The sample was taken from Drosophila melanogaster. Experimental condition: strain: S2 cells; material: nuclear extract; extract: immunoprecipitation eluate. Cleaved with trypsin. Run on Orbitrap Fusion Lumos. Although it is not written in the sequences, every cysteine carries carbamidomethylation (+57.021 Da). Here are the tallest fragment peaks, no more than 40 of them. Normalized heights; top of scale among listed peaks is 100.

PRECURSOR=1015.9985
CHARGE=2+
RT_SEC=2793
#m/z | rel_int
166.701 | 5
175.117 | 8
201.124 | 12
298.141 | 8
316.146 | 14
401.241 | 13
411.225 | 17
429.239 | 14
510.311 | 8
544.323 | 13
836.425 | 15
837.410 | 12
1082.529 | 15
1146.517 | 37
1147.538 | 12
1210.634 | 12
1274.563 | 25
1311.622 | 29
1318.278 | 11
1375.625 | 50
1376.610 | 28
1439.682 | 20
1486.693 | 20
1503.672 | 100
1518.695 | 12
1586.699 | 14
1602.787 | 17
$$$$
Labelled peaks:
- y1, 175.117
- y4, 544.323
- y6, 836.425
- y8, 1146.517
- y9, 1274.563
- y10, 1375.625
- y11, 1503.672
- y12, 1602.787
- b3, 316.146
- b4, 429.239
- y10-CH4SO, 1311.622
- y11-CH4SO, 1439.682
- y11-NH3, 1486.693
- b3-H2O, 298.141
- b4-H2O, 411.225
- a2, 201.124
Peptide matches:
* VESLVQTQYM(+15.99)YEQQIR (very high, 99%)
Modified residues: oxidation on M10
Molecular formula: C88H139N23O30S
Theoretical neutral mass: 2029.9779 Da
Error: +2.2 ppm
Matched intensity: 74%
Cleavages seen: 9 of 15
From protein: RE72291p (GM130, Q8IGK8)
Organism: Drosophila melanogaster
Observed mass: 2029.982 Da